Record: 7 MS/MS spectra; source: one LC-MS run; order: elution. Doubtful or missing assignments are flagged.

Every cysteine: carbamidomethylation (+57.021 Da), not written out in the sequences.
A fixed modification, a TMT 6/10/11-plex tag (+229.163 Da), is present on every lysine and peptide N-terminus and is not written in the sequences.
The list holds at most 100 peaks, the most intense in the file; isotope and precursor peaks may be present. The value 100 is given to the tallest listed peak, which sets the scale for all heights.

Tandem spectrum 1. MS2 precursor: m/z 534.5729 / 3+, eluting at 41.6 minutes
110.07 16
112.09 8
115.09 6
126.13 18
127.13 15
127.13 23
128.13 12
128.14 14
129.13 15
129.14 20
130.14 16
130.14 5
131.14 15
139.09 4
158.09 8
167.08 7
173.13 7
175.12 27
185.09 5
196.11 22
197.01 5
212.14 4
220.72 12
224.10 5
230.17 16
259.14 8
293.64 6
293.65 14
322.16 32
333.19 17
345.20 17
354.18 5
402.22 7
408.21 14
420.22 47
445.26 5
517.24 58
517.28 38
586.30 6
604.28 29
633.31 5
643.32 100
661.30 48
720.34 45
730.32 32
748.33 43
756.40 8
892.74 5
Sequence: DGDSGSLGS[+79.9663]PSASR [99%]
Mass error: +2.2 ppm
Organism: Mus musculus
Stretches of unproven order: L7-S9, A12-S13
Ions assigned: 643.32 is y7-H3PO4, 517.24 is b3, 661.30 is b5, 420.22 is y4, 720.34 is a6, 748.33 is b6, 322.16 is y7-H3PO4^2, 730.32 is b6-H2O, 604.28 is b4, 175.12 is y1, 127.13 is tag reporter, 129.14 is tag reporter, 126.13 is tag reporter, 333.19 is y3, 345.20 is b1, 230.17 is tag ion, 130.14 is tag reporter, 127.13 is tag reporter, 129.13 is tag reporter, 131.14 is tag reporter, 293.65 is y6-H3PO4^2, 128.14 is tag reporter, 128.13 is tag reporter, 112.09 is imm(R-NH3), 756.40 is y8-H3PO4, 259.14 is y5^2, 158.09 is y1-NH3, 167.08 is int. PS-H2O, 402.22 is b2, 586.30 is y6-H3PO4, 130.14 is tag reporter, 633.31 is a5, 185.09 is int. PS

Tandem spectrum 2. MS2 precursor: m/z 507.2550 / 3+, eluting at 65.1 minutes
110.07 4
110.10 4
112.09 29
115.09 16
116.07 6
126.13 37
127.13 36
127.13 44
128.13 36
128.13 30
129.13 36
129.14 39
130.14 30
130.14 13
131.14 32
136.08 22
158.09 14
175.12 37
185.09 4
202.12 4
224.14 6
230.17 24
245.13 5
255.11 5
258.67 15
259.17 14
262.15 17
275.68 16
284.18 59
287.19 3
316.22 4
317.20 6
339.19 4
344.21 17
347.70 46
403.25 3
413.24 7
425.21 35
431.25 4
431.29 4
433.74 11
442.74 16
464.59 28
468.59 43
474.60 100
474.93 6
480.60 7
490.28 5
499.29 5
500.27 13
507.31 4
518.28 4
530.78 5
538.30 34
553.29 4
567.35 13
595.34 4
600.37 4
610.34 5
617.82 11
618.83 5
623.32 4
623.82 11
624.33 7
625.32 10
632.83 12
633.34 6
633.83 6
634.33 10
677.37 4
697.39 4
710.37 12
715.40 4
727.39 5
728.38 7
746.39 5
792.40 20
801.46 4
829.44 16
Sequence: GGSS[+79.9663]LDRLYSR [80%] or GGS[+79.9663]SLDRLYSR [15%]
Organism: Mus musculus
Ions assigned, taking the likeliest candidate: 474.60 is p-H3PO4^3, 347.70 is y5^2, 127.13 is tag reporter, 129.14 is tag reporter, 175.12 is y1, 126.13 is tag reporter, 127.13 is tag reporter, 129.13 is tag reporter, 128.13 is tag reporter, 425.21 is y3, 538.30 is y4, 131.14 is tag reporter, 128.13 is tag reporter, 130.14 is tag reporter, 112.09 is imm(R-NH3), 230.17 is tag ion, 136.08 is imm(Y), 792.40 is y6-NH3, 344.21 is b2, 262.15 is y2, 442.74 is b7-H3PO4^2, 158.09 is y1-NH3, 500.27 is b4-H3PO4, 130.14 is tag reporter, 624.33 is b10-H3PO4^2, 728.38 is b6-H3PO4, 413.24 is b3-H2O, 474.93 is p-H3PO4^3 M+1, 245.13 is y2-NH3, 499.29 is b8-H3PO4^2, 677.37 is y5-NH3, 316.22 is a2, 431.25 is b3, 339.19 is y5-NH3^2, 403.25 is a3, 287.19 is b1

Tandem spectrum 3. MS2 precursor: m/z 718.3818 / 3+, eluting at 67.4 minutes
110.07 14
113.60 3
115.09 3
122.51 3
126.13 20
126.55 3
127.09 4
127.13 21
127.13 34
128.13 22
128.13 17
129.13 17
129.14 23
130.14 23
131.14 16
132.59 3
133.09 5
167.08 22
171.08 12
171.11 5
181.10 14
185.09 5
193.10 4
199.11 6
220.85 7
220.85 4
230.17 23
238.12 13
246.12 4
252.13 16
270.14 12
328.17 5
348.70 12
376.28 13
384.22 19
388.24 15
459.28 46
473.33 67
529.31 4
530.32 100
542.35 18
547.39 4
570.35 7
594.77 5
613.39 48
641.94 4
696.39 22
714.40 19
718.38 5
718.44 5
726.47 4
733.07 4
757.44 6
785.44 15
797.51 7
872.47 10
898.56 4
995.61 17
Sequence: SAAAPSASSTPTAIAS[+79.9663]PK [99%]
Mass error: +2.5 ppm
Organism: Mus musculus
Stretches of unproven order: S1-A2, P5-S6, S9-S16
Ions assigned: 530.32 is b4, 473.33 is y2, 613.39 is y4-H3PO4, 459.28 is b3, 127.13 is tag reporter, 130.14 is tag reporter, 230.17 is tag ion, 129.14 is tag reporter, 167.08 is int. PS-H2O, 696.39 is b6-H2O, 128.13 is tag reporter, 127.13 is tag reporter, 126.13 is tag reporter, 714.40 is b6, 542.35 is y3-H3PO4, 995.61 is y8-H3PO4, 128.13 is tag reporter, 129.13 is tag reporter, 252.13 is int. PTA-H2O, 131.14 is tag reporter, 388.24 is b2, 785.44 is b7, 181.10 is int. TP-H2O, 376.28 is y1, 270.14 is int. PTA, 872.47 is b8, 797.51 is y6-H3PO4, 757.44 is a7, 199.11 is int. TP, 718.38 is p^3, 171.11 is int. TP-CO, 185.09 is int. PS, 726.47 is y5-H3PO4, 898.56 is y7-H3PO4

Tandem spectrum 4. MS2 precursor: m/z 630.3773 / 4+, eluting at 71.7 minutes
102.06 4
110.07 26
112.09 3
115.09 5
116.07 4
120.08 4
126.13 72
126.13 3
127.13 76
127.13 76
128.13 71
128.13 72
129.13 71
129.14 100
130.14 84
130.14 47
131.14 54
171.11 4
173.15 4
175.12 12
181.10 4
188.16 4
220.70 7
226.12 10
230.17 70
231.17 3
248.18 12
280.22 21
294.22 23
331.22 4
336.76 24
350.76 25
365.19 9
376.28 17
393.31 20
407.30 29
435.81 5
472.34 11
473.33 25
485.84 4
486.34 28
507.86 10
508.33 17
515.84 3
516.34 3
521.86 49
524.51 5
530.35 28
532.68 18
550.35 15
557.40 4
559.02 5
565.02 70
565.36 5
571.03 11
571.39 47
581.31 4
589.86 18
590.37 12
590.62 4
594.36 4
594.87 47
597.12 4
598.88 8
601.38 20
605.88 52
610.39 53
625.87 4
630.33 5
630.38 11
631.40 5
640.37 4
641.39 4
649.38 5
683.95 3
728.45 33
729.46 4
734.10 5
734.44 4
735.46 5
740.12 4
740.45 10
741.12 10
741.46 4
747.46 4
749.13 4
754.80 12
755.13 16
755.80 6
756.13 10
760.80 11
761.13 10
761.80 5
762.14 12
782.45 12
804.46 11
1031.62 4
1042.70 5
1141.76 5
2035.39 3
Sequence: KLIGTAVPQRTS[+79.9663]PTGPK [85%] or KLIGTAVPQRT[+79.9663]SPTGPK [15%]
Mass error: +5.9 ppm
Organism: Mus musculus
Stretches of unproven order: P8-Q9, T11-S12, P13-T14
Ions assigned, taking the likeliest candidate: 129.14 is tag reporter, 130.14 is tag reporter, 127.13 is tag reporter, 127.13 is tag reporter, 126.13 is tag reporter, 128.13 is tag reporter, 129.13 is tag reporter, 128.13 is tag reporter, 230.17 is tag ion, 131.14 is tag reporter, 605.88 is p-H3PO4^4, 521.86 is b6^2, 130.14 is tag reporter, 571.39 is b7^2, 728.45 is y5, 407.30 is b3^2, 530.35 is y3, 486.34 is b5^2, 350.76 is b2^2, 473.33 is y2, 294.22 is b1^2, 376.28 is y1, 508.33 is b10^3, 630.38 is p^4, 804.46 is y14-H3PO4^2, 1042.70 is b6, 435.81 is b4^2, 1141.76 is b7, 640.37 is y10-H3PO4^2, 729.46 is y5 M+1, 625.87 is p-H2O^4, 683.95 is b9^2, 112.09 is imm(R-NH3), 231.17 is tag ion M+1, 126.13 is tag reporter

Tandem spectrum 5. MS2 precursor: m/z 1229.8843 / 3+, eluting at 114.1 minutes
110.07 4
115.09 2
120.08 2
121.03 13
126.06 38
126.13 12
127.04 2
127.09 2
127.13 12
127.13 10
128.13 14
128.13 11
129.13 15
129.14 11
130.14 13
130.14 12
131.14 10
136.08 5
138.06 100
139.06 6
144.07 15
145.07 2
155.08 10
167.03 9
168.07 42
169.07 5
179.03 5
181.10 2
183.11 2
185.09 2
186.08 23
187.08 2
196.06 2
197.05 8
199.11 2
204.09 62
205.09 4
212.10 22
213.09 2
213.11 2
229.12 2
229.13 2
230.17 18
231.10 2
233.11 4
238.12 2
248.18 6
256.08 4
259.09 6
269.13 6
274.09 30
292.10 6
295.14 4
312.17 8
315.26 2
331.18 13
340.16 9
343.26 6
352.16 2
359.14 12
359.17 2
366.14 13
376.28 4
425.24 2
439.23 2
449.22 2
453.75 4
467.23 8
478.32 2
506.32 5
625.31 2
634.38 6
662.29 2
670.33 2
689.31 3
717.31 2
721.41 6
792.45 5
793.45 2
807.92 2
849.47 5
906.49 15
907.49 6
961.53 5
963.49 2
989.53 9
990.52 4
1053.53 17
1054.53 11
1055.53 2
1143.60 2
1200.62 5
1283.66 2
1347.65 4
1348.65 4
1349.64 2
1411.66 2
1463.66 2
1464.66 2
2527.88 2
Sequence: LYQSAGGM[+15.9949]PGGM[+15.9949]PGGFPGGGAPPSGGASS[+79.9663]GPTIEEVD [30%] or LYQSAGGM[+15.9949]PGGM[+15.9949]PGGFPGGGAPPSGGAS[+79.9663]SGPTIEEVD [25%] or LYQSAGGM[+15.9949]PGGM[+15.9949]PGGFPGGGAPPSGGASSGPT[+79.9663]IEEVD [20%] or LYQSAGGM[+15.9949]PGGM[+15.9949]PGGFPGGGAPPS[+79.9663]GGASSGPTIEEVD [15%]
Organism: Mus musculus
Ions assigned, taking the likeliest candidate: 230.17 is tag ion, 1053.53 is b8, 906.49 is b7, 129.13 is tag reporter, 128.13 is tag reporter, 130.14 is tag reporter, 127.13 is tag reporter, 126.13 is tag reporter, 130.14 is tag reporter, 129.14 is tag reporter, 1054.53 is b8 M+1, 128.13 is tag reporter, 127.13 is tag reporter, 131.14 is tag reporter, 989.53 is b8-CH4SO, 634.38 is b3, 907.49 is b7 M+1, 721.41 is b4, 343.26 is b1, 136.08 is imm(Y), 1200.62 is b11-CH4SO, 792.45 is b5, 849.47 is b6, 506.32 is b2, 1348.65 is b12-CH4SO M+1, 233.11 is y2, 1347.65 is b12-CH4SO, 120.08 is imm(F), 793.45 is b5 M+1, 478.32 is a2, 1411.66 is b12, 315.26 is a1, 1143.60 is b10-CH4SO, 1055.53 is b8 M+2

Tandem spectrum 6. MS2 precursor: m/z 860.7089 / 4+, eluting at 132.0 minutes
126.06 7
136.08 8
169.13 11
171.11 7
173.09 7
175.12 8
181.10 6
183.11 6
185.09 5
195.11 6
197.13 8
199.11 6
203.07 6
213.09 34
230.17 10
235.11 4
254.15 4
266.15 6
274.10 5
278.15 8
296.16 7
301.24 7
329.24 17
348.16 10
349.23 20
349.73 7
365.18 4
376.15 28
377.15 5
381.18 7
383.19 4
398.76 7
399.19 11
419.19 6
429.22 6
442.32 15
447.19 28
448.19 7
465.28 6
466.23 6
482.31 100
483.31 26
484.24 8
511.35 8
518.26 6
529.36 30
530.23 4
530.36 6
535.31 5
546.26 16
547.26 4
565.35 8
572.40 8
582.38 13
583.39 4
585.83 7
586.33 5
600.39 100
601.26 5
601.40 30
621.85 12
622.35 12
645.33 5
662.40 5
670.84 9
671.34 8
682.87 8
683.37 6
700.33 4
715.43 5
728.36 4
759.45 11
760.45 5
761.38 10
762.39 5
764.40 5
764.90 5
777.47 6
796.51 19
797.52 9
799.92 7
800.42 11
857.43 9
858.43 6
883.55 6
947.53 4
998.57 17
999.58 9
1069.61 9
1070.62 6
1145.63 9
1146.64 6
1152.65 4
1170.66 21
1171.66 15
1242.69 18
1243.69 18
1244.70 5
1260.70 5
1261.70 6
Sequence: VISAPVSDATPDYAVVTALPPTSTPPT[+79.9663]PPLR [98%]
Mass error: +5.1 ppm
Organism: Mus musculus
Stretches of unproven order: P5-V6, P11-L19, P20-T24, P25-T27, P28-L30
Ions assigned: 600.39 is b4, 482.31 is y4, 213.09 is int. PD, 529.36 is b3, 601.40 is b4 M+1, 447.19 is int. PDYA, 376.15 is int. PDY, 483.31 is y4 M+1, 1170.66 is b10, 796.51 is b6, 1243.69 is y12-H3PO4 M+1, 1242.69 is y12-H3PO4, 329.24 is b1, 998.57 is b8, 546.26 is int. PDYAV, 1171.66 is b10 M+1, 442.32 is b2, 582.38 is b4-H2O, 622.35 is y12-H3PO4^2 M+1, 621.85 is y12-H3PO4^2, 399.19 is int. PVSD, 169.13 is int. PV-CO, 759.45 is y7-H3PO4, 230.17 is tag ion, 1069.61 is b9, 999.58 is b8 M+1, 670.84 is y12^2, 797.52 is b6 M+1, 857.43 is y7, 1145.63 is y11-H3PO4, 175.12 is y1, 136.08 is imm(Y), 572.40 is a4, 671.34 is y12^2 M+1, 278.15 is int. PPT-H2O, 484.24 is int. PPTST, 197.13 is int. PV, 565.35 is y5-H3PO4, 511.35 is b3-H2O, 171.11 is int. AV, 296.16 is int. PPT, 301.24 is a1, 448.19 is int. PDYA M+1, 173.09 is int. AT, 429.22 is y7^2, 530.36 is b3 M+1, 181.10 is int. TP-H2O, 199.11 is int. TP, 883.55 is b7, 203.07 is int. SD, 465.28 is y4-NH3, 1146.64 is y11-H3PO4 M+1, 1070.62 is b9 M+1, 195.11 is int. PP, 858.43 is y7 M+1, 760.45 is y7-H3PO4 M+1, 377.15 is int. PDY M+1, 274.10 is int. SDA, 662.40 is y6-H3PO4, 645.33 is int. PDYAVV, 185.09 is int. PD-CO, 1244.70 is y12-H3PO4 M+2, 235.11 is int. YA, 947.53 is y9-H3PO4, 547.26 is int. PDYAV M+1, 383.19 is int. PPTS, 583.39 is b4-H2O M+1, 1152.65 is b10-H2O

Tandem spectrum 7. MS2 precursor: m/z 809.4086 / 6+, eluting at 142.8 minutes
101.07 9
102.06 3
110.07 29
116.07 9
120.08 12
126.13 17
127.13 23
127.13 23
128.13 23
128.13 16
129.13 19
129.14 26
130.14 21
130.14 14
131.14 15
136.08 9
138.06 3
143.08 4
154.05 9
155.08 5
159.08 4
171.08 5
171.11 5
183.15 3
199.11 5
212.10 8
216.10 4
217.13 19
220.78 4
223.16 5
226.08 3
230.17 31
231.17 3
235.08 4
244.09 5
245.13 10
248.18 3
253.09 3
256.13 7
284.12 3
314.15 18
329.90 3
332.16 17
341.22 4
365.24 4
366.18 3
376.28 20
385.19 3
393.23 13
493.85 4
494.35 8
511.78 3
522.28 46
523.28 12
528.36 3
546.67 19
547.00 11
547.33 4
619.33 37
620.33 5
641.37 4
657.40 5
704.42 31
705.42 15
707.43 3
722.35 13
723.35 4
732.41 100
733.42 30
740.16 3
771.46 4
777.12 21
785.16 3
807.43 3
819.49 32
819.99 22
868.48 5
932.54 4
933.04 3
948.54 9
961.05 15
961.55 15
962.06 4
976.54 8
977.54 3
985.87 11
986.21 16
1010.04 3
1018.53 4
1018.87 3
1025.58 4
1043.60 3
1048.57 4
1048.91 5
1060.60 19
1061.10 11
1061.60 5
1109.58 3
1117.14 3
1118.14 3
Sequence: YEPIPFSASM[+15.9949]NESTPTGITDHIAQGPEPNLEES[+79.9663]PKRK [90%]
Mass error: -0.1 ppm
Organism: Mus musculus
Stretches of unproven order: P5-F6, S7-I22, A23-Q24, G25-E27, P28-S33, P34-R36
Ions assigned: 732.41 is b4, 522.28 is b2, 619.33 is b3, 819.49 is y10-H3PO4^2, 230.17 is tag ion, 704.42 is a4, 733.42 is b4 M+1, 110.07 is imm(H), 129.14 is tag reporter, 127.13 is tag reporter, 127.13 is tag reporter, 128.13 is tag reporter, 819.99 is y10-H3PO4^2 M+1, 130.14 is tag reporter, 376.28 is y1, 1060.60 is y15-H3PO4^2, 217.13 is int. PF-CO, 129.13 is tag reporter, 314.15 is int. PFS-H2O, 126.13 is tag reporter, 332.16 is int. PFS, 128.13 is tag reporter, 961.05 is y13-H3PO4^2, 705.42 is a4 M+1, 961.55 is y13-H3PO4^2 M+1, 131.14 is tag reporter, 130.14 is tag reporter, 393.23 is b1, 523.28 is b2 M+1, 120.08 is imm(F), 1061.10 is y15-H3PO4^2 M+1, 245.13 is int. PF, 136.08 is imm(Y), 948.54 is a6, 101.07 is imm(Q), 976.54 is b6, 212.10 is int. PN, 256.13 is int. PTG, 620.33 is b3 M+1, 171.11 is int. GI, 868.48 is y10^2, 199.11 is int. TP, 1061.60 is y15-H3PO4^2 M+2, 244.09 is int. NE, 155.08 is int. GP, 657.40 is y7-H3PO4^2, 962.06 is y13-H3PO4^2 M+2, 365.24 is a1, 216.10 is int. NE-CO, 159.08 is int. SA, 493.85 is y4^2, 235.08 is int. SM[+15.9949], 932.54 is y12-H3PO4^2, 977.54 is b6 M+1, 933.04 is y12-H3PO4^2 M+1, 366.18 is int. DHI, 226.08 is int. NE-H2O, 253.09 is int. DH, 528.36 is y5-H3PO4^2, 102.06 is imm(E), 1117.14 is y16-H3PO4^2, 1010.04 is y13^2, 231.17 is tag ion M+1, 284.12 is int. GPE, 1109.58 is y15^2

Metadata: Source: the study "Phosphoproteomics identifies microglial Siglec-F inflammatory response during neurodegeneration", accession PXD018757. Sample organism: Mus musculus. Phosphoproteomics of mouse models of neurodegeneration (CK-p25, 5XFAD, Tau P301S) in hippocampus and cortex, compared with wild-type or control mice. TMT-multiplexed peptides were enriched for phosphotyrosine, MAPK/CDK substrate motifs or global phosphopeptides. Recorded for this sample: method: TMT labelled, phosphopeptide enrichment, LC-MS/MS. The digest was prepared with trypsin. Tandem mass spectra were obtained by HCD.